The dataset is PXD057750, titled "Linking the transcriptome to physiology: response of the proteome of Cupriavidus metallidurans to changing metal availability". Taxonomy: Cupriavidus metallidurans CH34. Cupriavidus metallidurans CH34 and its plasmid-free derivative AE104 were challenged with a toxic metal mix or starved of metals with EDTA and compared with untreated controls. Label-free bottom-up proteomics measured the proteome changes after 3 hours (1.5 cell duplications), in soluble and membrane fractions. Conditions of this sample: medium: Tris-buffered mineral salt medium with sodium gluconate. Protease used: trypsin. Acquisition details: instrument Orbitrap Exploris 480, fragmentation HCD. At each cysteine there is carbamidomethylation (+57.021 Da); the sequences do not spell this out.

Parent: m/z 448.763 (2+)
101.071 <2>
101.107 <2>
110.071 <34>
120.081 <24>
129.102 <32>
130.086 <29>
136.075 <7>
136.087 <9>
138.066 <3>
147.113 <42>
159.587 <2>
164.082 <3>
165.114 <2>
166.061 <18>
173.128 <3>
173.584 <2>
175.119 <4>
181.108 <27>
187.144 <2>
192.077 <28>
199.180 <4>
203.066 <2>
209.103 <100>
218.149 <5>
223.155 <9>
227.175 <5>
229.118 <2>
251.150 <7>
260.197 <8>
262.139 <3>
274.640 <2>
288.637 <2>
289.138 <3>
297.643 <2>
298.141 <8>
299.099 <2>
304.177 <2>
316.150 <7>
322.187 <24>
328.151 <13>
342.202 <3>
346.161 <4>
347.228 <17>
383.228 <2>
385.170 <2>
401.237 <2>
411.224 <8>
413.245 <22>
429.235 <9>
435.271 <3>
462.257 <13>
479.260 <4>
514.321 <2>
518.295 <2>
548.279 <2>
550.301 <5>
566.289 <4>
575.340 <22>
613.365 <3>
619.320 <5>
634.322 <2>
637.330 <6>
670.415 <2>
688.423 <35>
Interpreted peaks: 147.113 y1 +K, 260.197 y2 +L, 347.228 y3 +S, 462.257 y4 +D, 575.340 y5 +I, 688.423 y6 +I, 413.245 y7++ +H, 209.103 b2 +AH, 322.187 b3 +I, 435.271 b4 +I, 550.301 b5 +D, 637.330 b6 +S, 129.102 y1-H2O, 130.086 y1-NH3, 670.415 y6-H2O, 304.177 b3-H2O, 619.320 b6-H2O, 181.108 a2, 199.180 int. II-CO, 203.066 int. DS, 223.155 int. HI-CO, 227.175 int. II, 229.118 int. ID, 251.150 int. HI, 298.141 int. IDS-H2O, 316.150 int. IDS, 342.202 int. IID, 429.235 int. IIDS, 479.260 int. HIID, 101.107 imm. K, 110.071 imm. H
Likeliest peptide: AHIIDSLK, 0.99
PTMs: none | Calculated monoisotopic mass: 895.5127 Da | Bonds covered: 7 of 7 | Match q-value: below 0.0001 | Protein: Ferredoxin--NADP reductase 2 (Rmet_2452, Q1LKJ7) | Location: 52-59 | Neutral mass: 895.511 Da | Residues the ladder does not order: none